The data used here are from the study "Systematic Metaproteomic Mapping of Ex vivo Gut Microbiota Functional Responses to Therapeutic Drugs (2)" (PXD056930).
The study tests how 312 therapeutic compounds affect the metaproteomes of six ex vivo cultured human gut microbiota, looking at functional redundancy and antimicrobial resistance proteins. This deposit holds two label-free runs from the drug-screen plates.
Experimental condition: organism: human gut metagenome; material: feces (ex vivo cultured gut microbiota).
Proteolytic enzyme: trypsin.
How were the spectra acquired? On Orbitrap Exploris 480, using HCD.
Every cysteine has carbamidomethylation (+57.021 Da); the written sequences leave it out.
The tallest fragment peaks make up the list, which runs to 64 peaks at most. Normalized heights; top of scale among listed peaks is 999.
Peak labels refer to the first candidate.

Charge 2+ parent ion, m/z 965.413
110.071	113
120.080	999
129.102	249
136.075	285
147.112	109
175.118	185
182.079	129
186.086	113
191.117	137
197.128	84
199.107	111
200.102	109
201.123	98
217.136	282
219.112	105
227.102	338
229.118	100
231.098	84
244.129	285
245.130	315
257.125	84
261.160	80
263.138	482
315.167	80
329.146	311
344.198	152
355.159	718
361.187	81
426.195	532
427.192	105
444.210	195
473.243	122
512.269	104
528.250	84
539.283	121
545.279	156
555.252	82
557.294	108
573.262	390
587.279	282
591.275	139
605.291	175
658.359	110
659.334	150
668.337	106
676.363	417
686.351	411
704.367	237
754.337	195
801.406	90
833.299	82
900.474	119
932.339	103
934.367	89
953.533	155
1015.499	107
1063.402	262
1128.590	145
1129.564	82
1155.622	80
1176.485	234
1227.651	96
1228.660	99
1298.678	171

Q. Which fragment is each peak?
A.
* 120.080 = imm F
* 136.075 = imm Y
* 182.079 = y1
* 217.136 = a2
* 245.130 = b2
* 329.146 = y2
* 344.198 = b3
* 355.159 = int. PEQ
* 426.195 = int. PEQA
* 473.243 = b4
* 528.250 = y4
* 573.262 = int. PEQAF
* 754.337 = y6
* 934.367 = b8
* 1063.402 = b9
* 1176.485 = b10

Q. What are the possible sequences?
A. MIVEGECDELPEQAFY
Reliability: 99%

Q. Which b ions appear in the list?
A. b2, b3, b4, b8, b9 and b10.